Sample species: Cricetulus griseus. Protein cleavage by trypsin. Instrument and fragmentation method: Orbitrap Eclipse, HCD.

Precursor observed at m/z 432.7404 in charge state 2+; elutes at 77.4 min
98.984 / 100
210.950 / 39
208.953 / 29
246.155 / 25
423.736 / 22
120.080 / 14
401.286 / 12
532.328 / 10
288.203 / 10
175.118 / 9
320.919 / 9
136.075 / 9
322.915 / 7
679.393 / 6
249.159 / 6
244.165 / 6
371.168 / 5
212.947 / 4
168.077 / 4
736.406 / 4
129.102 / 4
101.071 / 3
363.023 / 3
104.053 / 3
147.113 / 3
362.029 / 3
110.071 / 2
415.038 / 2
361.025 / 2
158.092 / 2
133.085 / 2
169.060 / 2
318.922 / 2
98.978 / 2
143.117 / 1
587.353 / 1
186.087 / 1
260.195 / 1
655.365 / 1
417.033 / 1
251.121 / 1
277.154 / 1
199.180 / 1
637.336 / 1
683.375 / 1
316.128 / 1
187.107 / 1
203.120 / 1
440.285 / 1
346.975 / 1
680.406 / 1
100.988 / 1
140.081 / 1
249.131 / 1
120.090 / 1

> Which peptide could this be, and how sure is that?
1. QGFMLLR (confidence 99%)

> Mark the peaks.
- p-H2O^2, 423.736
- immonium F, 120.080
- y3, 401.286
- y4, 532.328
- y2, 288.203
- y1, 175.118
- y5, 679.393
- b2-H2O, 168.077
- y6, 736.406
- a1, 101.071
- immonium M, 104.053
- a2, 158.092
- b2-NH3, 169.060
- b2, 186.087
- b3-NH3, 316.128

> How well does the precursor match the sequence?
A theoretical m/z of 432.7416 puts the error at -2.9 ppm.